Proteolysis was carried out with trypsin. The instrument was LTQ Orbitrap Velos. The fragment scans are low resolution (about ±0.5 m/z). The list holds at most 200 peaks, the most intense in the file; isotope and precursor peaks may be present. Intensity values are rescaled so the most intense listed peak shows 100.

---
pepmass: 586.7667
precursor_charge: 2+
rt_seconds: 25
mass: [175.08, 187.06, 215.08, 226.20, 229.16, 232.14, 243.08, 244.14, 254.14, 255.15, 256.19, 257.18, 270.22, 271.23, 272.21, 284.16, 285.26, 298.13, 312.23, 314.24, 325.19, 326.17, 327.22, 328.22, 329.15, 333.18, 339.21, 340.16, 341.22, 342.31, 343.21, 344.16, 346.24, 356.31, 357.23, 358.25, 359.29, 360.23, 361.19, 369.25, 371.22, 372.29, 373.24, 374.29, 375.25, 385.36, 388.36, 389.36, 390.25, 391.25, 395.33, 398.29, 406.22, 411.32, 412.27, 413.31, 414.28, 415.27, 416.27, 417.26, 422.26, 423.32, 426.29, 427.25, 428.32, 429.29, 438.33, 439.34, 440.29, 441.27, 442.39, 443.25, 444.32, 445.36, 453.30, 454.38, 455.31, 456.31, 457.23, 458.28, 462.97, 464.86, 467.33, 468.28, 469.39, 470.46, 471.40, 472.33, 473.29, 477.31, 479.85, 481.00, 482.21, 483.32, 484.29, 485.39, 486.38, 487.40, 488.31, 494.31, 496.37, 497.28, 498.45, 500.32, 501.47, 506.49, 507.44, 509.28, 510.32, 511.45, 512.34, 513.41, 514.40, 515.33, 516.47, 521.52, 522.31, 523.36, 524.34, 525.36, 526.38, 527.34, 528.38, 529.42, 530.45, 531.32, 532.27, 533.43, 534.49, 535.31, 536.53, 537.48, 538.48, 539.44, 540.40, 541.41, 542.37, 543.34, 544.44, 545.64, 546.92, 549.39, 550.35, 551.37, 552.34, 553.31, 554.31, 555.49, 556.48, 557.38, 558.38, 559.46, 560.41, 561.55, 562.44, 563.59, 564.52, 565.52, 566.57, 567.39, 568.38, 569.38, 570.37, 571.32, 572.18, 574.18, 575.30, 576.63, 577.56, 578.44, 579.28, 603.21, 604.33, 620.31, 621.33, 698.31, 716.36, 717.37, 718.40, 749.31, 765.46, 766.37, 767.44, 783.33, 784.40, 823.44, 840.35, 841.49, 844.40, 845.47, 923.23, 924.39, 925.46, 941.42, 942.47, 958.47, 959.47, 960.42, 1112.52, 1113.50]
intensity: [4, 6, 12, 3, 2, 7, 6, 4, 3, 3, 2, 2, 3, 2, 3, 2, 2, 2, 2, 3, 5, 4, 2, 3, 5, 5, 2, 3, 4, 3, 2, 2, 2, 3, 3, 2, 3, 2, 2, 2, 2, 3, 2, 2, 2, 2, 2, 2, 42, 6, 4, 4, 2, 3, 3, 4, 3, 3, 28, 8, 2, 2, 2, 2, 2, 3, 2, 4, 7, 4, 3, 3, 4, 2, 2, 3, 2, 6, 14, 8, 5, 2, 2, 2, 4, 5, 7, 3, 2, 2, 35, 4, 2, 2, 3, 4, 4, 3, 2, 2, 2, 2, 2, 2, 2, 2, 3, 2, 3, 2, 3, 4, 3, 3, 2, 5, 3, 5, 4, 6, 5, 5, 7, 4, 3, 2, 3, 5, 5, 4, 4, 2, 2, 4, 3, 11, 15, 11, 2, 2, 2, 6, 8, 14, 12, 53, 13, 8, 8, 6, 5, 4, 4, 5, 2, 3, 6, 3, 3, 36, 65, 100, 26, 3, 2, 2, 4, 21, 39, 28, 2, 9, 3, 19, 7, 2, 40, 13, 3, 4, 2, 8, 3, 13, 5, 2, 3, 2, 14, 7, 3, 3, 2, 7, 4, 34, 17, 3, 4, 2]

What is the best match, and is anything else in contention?
  AE[Methyl]NQYYGTGR - highly likely

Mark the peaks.
  175.08 y1
  215.08 b2
  232.14 y2
  329.15 b3
  333.18 y3
  390.25 y4
  391.25 y4 isotope
  429.29 a4
  457.23 b4
  479.85 y8^2
  542.37 y9-H2O^2
  551.37 y9^2
  553.31 y5
  554.31 y5 isotope
  577.56 parent-H2O^2
  603.21 b5-NH3
  604.33 b5-NH3 isotope
  620.31 b5
  621.33 b5 isotope
  716.36 y6
  717.37 y6 isotope
  766.37 b6-NH3
  767.44 b6-NH3 isotope
  783.33 b6
  784.40 b6 isotope
  840.35 b7
  841.49 b7 isotope
  844.40 y7
  845.47 y7 isotope
  924.39 b8-NH3
  925.46 b8-NH3 isotope
  958.47 y8
  959.47 y8 isotope